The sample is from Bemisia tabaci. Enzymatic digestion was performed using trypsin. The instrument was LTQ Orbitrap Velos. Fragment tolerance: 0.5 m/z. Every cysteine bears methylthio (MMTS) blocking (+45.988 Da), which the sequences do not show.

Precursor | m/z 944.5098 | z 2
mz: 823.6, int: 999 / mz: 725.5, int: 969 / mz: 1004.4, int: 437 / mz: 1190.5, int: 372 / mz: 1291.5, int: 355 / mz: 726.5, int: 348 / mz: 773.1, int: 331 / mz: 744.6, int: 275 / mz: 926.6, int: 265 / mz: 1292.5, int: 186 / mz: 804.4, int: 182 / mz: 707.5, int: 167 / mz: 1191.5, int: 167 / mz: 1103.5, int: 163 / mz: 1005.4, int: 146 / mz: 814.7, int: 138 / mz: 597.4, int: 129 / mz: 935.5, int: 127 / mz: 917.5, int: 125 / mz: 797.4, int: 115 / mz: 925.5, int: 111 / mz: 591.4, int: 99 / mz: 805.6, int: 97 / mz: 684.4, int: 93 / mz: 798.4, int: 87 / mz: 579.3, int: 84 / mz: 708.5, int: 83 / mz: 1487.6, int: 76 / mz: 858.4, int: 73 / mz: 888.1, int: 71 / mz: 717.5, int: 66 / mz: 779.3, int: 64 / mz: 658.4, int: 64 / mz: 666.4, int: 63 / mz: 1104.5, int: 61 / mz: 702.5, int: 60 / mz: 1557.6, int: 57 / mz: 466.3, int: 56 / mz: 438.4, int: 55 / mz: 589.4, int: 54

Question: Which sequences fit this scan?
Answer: LETGPVTSVSLSKEEALK
Estimated probability: 0.90

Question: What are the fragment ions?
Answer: 823.6 (y16(2+)), 1004.4 (y9), 1190.5 (y11), 1291.5 (y12), 773.1 (y15(2+)), 744.6 (y14(2+)), 1292.5 (y12+i), 804.4 (y7), 1191.5 (y11+i), 1103.5 (y10), 1005.4 (y9+i), 597.4 (b6), 935.5 (precursor-H2O(2+)), 917.5 (y8), 805.6 (y7+i), 579.3 (b6-H2O), 1487.6 (y14), 888.1 (y17(2+)), 717.5 (y6), 779.3 (b15(2+)), 1104.5 (y10+i), 1557.6 (b15), 589.4 (y5)

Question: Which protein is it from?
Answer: Pyruvate dehydrogenase E1 component subunit alpha (BEMITA_LOCUS9060, A0A7S5LJX1), residues 45 to 62.

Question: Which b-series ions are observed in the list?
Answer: b6 and b15.

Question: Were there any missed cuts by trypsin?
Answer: 1, on the C-terminal side of K13.

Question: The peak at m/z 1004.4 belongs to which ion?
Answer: m/z 1004.4 is assigned as y9, that is, the last 9 residues (SLSKEEALK), charge 1+.